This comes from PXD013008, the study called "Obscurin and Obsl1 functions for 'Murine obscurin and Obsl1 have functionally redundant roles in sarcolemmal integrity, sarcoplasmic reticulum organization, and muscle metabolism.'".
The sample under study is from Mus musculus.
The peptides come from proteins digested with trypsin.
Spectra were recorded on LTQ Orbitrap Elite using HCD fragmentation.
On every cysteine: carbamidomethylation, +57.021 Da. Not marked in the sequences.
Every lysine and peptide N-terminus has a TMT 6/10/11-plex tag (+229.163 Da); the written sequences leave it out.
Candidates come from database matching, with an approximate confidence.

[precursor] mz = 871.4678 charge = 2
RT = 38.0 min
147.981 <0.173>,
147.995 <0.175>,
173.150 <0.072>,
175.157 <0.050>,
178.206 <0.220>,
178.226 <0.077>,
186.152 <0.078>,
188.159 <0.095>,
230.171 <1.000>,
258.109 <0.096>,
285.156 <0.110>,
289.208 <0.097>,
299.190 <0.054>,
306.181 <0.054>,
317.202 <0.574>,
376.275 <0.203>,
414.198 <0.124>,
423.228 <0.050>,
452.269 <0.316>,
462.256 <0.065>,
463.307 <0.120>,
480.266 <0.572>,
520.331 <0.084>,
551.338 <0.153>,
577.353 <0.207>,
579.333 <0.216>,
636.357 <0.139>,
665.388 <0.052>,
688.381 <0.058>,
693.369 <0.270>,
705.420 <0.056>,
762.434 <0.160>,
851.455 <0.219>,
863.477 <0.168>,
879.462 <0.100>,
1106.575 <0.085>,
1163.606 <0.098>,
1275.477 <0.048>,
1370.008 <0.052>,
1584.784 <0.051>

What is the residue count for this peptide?
Residues: 13.

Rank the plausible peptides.
SYVGGWTGQGGSK
How sure: 0.99

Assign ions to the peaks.
230.171: intact tag; 289.208: a1; 317.202: b1; 376.275: y1; 452.269: a2; 462.256: b2-H2O; 463.307: y2; 480.266: b2; 520.331: y3; 551.338: a3; 577.353: y4; 579.333: b3; 636.357: b4; 688.381: y5-NH3; 693.369: b5; 705.420: y5; 762.434: y6; 863.477: y7; 879.462: b6; 1106.575: y9; 1163.606: y10

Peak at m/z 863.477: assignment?
The ion y7 gives the peak at m/z 863.477; it corresponds to the last 7 residues (TGQGGSK), charge 1+.

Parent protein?
ATP-dependent 6-phosphofructokinase, muscle type (Pfkm, P47857), residues 454 to 466.

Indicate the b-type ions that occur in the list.
b1, b2, b3, b4, b5 and b6.

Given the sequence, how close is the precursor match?
Calculation gives m/z 871.4673, hence an error of +0.6 ppm.